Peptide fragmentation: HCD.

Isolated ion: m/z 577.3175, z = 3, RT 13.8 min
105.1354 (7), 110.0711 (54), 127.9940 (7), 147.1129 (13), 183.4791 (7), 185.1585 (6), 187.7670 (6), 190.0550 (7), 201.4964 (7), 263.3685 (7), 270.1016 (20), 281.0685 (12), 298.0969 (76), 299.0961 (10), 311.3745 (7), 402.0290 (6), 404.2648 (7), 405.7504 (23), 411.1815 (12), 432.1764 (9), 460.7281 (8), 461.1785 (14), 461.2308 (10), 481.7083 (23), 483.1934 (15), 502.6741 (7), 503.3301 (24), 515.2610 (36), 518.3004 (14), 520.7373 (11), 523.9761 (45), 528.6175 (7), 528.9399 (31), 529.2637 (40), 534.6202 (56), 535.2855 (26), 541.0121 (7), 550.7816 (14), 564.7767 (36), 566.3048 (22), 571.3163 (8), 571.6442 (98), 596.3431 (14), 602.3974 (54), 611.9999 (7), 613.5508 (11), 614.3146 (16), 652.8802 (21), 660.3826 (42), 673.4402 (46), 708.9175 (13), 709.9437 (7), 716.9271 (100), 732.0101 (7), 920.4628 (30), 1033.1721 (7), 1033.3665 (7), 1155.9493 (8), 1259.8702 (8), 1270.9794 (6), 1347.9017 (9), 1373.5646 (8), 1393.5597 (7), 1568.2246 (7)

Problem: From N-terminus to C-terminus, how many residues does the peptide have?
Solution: 15 residues in total.

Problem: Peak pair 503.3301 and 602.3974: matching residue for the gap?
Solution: For a gap of 99.0673, the match is valine (V), with residue mass 99.0684.

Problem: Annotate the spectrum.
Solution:
- 716.9271: y13 2+
- 571.6442: precursor-NH3 3+
- 298.0969: b2
- 602.3974: y5
- 110.0711: imm H
- 673.4402: y6
- 523.9761: y14 3+
- 660.3826: y12 2+
- 529.2637: b9 2+
- 564.7767: b10 2+
- 920.4628: b8
- 503.3301: y4
- 405.7504: y7 2+
- 270.1016: a2
- 614.3146: b11 2+
- 147.1129: y1
- 411.1815: b3
- 571.3163: precursor-H2O 3+
- 460.7281: b8 2+
- 404.2648: y3

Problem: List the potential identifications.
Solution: C(+57.02)HLARAPNHAVVTRK
Certainty: confident